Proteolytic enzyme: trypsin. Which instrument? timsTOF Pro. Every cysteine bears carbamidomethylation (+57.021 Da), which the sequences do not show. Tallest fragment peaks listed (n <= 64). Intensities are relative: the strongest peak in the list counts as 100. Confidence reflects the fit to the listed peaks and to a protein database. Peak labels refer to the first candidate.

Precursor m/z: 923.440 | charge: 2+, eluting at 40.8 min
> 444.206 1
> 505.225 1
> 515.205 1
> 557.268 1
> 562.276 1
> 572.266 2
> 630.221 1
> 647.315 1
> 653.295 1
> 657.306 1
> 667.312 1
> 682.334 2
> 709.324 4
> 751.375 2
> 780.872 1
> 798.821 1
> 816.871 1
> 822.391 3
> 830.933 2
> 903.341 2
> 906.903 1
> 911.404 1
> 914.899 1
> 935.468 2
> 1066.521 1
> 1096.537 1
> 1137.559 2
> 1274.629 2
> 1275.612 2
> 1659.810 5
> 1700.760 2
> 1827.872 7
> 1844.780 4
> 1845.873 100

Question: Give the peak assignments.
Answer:
m/z 505.225: y4
m/z 822.391: y7
m/z 935.468: y8
m/z 1066.521: y9
m/z 1137.559: y10
m/z 1274.629: y11
m/z 1659.810: y14
m/z 444.206: b4
m/z 572.266: b5
m/z 709.324: b6
m/z 911.404: b8
m/z 1845.873: prec

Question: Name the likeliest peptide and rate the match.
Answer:
  ADKEQHAMLAVFDENK (prob. 99%)

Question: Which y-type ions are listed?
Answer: y4, y7, y8, y9, y10, y11 and y14.

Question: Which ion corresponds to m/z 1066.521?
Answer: At m/z 1066.521 the ion is y9, which denotes the last 9 residues (MLAVFDENK), charge 1+.

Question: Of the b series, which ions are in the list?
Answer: b4, b5, b6 and b8.